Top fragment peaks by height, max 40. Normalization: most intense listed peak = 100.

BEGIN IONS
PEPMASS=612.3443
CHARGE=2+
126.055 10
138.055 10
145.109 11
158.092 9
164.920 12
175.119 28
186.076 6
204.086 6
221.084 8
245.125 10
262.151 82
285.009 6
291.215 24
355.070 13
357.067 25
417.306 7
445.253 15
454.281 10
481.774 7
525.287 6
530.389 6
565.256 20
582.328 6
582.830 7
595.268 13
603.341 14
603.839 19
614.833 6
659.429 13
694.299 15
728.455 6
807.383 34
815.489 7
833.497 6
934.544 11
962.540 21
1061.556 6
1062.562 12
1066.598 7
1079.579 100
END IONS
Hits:
  [iTRAQ4plex]-K[iTRAQ4plex]LESSESR	very strong, 99%
Formula: C45[13C]6H90N14[15N]2O18
Calculated monoisotopic mass: 1222.6761 Da
Intensity explained: 52%
Protein match: Prelamin-A/C (Lmna, P48678)
Residues: 420-427
Order taken from the database: none
Assignments: 145.109 -> whole tag, 158.092 -> y1-NH3, 175.119 -> y1, 245.125 -> y2-NH3, 262.151 -> y2, 417.306 -> b1, 481.774 -> b6++, 525.287 -> b7++, 530.389 -> b2, 565.256 -> y5, 603.341 -> prec-H2O++, 603.839 -> prec-H2O++ isotope, 659.429 -> b3, 694.299 -> y6, 728.455 -> b4-H2O, 807.383 -> y7, 815.489 -> b5-H2O, 833.497 -> b5, 934.544 -> a6, 962.540 -> b6

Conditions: The material is from Mus musculus. Pooled sperm proteins reduced with DTT, alkylated with iodoacetamide, trypsin digested overnight, iTRAQ labelled; analysed on a Q Exactive. Enzymatic digestion was performed using trypsin. The mass spectrometer was Q Exactive.